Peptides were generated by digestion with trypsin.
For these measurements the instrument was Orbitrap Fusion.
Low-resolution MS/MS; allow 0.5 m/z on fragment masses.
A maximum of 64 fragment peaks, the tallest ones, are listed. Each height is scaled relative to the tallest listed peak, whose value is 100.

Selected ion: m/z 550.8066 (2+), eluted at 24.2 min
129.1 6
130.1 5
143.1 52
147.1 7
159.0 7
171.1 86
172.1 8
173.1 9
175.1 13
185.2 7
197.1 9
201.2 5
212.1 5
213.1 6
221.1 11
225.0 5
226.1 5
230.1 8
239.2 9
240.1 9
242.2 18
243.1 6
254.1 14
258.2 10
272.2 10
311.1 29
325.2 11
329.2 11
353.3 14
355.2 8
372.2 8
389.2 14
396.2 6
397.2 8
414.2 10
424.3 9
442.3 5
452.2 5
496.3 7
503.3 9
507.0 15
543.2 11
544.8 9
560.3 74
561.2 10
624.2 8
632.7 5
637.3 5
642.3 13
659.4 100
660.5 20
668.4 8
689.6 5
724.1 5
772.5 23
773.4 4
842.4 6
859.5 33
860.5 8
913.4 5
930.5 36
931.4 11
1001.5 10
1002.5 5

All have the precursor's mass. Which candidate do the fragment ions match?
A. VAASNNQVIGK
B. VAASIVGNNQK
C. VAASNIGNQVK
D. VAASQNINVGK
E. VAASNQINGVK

B: VAASIVGNNQK.

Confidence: 0.99
Fragment matches: 129.1 is y1-H2O, 143.1 is a2, 147.1 is y1, 171.1 is b2, 242.2 is b3, 258.2 is y2-NH3, 311.1 is b4-H2O, 329.2 is b4, 372.2 is y3-NH3, 389.2 is y3, 414.2 is a5, 424.3 is b5-H2O, 442.3 is b5, 503.3 is y4, 543.2 is y5-NH3, 560.3 is y5, 561.2 is y5+i, 642.3 is y6-NH3, 659.4 is y6, 660.5 is y6+i, 772.5 is y7, 773.4 is y7+i, 842.4 is y8-NH3, 859.5 is y8, 860.5 is y8+i, 913.4 is y9-NH3, 930.5 is y9, 931.4 is y9+i, 1001.5 is y10, 1002.5 is y10+i